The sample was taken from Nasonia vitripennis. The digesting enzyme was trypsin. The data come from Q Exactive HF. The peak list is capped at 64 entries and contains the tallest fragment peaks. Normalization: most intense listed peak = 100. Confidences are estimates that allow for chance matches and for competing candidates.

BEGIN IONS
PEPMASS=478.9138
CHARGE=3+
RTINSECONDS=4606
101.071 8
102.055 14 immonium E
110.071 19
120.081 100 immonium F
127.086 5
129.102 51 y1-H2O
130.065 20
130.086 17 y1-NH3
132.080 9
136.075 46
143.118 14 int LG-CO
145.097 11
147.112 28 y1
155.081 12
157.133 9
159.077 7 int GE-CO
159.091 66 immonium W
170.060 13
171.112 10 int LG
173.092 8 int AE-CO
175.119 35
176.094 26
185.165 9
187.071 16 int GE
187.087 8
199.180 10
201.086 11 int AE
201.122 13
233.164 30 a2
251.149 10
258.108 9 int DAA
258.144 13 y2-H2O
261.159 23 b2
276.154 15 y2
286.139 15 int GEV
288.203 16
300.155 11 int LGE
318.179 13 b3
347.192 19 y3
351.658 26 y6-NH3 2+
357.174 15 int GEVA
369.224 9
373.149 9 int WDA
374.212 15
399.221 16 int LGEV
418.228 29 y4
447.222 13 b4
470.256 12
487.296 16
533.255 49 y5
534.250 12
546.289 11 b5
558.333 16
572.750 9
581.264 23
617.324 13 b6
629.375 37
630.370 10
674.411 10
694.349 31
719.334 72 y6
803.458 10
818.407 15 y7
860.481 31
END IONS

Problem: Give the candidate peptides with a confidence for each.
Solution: FLGEVAVWDAAEK
Posterior probability: 0.99

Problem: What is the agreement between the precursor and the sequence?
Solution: The calculated value is m/z 478.9136, and the resulting error is +0.3 ppm.